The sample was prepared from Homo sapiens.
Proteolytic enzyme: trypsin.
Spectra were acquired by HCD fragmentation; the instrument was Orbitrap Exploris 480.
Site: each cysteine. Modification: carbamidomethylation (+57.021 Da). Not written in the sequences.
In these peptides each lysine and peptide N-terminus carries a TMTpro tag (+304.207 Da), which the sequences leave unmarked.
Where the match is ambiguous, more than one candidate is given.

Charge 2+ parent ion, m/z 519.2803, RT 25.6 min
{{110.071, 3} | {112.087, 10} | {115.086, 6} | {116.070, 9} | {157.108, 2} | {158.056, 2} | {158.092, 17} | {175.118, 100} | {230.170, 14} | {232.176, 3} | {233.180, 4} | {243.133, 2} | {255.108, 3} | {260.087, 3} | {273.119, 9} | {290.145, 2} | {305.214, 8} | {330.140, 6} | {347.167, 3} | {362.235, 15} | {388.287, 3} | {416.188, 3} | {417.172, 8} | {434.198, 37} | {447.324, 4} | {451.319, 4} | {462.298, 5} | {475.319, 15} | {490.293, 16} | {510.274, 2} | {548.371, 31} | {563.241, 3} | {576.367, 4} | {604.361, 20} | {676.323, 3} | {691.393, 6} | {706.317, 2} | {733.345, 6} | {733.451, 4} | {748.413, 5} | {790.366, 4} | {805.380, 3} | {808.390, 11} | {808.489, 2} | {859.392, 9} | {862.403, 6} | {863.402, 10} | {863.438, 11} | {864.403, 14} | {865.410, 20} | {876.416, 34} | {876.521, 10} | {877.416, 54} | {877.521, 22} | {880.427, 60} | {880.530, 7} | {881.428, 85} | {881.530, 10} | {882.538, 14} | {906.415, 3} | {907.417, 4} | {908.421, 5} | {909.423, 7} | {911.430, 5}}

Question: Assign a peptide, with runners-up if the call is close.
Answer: GLQ[+0.9840]SGDR [0.99]

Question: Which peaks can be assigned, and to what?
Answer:
175.118 y1
290.145 y2
347.167 y3
434.198 y4
563.241 y5
676.323 y6
362.235 b1
475.319 b2
604.361 b3
691.393 b4
748.413 b5
863.438 b6
157.108 y1-H2O
158.092 y1-NH3
273.119 y2-NH3
330.140 y3-NH3
416.188 y4-H2O
417.172 y4-NH3
447.324 a2
576.367 a3
510.274 p-H2O 2+
260.087 internal-SGD
112.087 R-NH3 immonium
305.214 cleaved tag

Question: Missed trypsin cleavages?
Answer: Zero.

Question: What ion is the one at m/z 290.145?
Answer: m/z 290.145 is identified as y2, representing the last 2 residues (DR), charge 1+.

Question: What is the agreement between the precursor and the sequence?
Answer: Theoretical m/z = 519.2810, thus error = -1.3 ppm.

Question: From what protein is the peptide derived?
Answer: Amine oxidase [copper-containing] 3 (AOC3, Q16853), residues 217 to 223.